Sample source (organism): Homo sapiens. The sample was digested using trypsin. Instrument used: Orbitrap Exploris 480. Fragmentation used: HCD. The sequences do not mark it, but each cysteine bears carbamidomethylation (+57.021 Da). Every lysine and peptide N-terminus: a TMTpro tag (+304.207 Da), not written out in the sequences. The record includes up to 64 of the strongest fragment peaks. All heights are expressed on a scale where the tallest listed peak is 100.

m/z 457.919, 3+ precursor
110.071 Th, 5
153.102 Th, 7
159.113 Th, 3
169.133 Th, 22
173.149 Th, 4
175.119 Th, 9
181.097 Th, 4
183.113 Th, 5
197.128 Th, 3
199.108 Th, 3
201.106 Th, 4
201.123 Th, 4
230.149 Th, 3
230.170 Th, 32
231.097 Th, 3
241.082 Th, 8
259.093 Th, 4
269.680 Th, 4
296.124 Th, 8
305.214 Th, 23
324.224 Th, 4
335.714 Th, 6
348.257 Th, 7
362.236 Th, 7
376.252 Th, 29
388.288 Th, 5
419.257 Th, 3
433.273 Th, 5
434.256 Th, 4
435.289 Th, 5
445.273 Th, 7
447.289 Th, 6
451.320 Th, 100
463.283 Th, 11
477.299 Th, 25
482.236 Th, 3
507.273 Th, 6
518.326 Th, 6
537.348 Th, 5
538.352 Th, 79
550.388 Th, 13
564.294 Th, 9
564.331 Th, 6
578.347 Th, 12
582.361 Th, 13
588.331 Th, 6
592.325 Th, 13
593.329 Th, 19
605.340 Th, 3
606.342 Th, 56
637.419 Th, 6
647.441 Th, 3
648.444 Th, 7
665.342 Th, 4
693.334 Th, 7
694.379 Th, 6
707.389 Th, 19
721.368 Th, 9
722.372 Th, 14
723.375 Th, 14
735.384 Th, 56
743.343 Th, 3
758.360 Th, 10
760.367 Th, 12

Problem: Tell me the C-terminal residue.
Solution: The residue is lysine (K).

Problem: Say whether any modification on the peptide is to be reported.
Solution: No reportable modification.

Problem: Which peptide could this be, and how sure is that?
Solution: {"SDGEPMK": "probable, 95%"}

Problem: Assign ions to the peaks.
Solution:
- y1, 451.320
- y2, 582.361
- b2, 507.273
- b3, 564.294
- b4, 693.334
- a4, 665.342
- intact tag, 305.214